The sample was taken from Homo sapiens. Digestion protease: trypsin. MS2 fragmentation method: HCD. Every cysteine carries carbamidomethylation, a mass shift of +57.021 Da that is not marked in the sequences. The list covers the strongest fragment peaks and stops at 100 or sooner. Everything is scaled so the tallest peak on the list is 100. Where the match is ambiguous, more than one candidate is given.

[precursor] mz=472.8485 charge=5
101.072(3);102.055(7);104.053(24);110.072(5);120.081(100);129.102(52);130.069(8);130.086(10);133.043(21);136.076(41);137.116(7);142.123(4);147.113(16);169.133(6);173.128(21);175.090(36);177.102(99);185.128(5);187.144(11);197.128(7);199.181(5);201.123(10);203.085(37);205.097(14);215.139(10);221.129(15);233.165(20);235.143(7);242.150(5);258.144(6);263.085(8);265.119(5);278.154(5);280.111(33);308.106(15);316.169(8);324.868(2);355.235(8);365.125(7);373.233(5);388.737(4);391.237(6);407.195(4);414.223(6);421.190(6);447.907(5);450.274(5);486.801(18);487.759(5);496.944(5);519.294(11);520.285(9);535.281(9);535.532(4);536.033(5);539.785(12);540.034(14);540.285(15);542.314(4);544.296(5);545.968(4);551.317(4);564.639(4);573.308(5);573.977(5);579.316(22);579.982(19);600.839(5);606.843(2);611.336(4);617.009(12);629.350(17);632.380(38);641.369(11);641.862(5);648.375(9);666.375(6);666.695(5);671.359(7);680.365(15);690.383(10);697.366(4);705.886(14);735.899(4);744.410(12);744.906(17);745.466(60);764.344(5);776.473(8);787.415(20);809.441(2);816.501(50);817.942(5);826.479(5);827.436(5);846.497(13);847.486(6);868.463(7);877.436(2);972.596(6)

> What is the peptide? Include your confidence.
GFCFITFKEEEPVKKIMEK (0.99)

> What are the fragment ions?
147.113 y1, 407.195 y3, 520.285 y4, 648.375 y5, 776.473 y6, 388.737 y6++, 972.596 y8, 486.801 y8++, 324.868 y8+++, 551.317 y9++, 680.365 y11++, 744.410 y12++, 817.942 y13++, 868.463 y14++, 579.316 y14+++, 617.009 y15+++, 205.097 b2, 365.125 b3, 129.102 y1-H2O, 130.086 y1-NH3, 258.144 y2-H2O, 130.069 y2-NH3++, 542.314 y9-H2O++, 606.843 y10-H2O++, 671.359 y11-H2O++, 735.899 y12-NH3++, 809.441 y13-NH3++, 177.102 a2, 421.190 internal CFI, 102.055 Imm-E, 104.053 Imm-M, 120.081 Imm-F, 133.043 Imm-C(cam), 744.906 y12++ 13C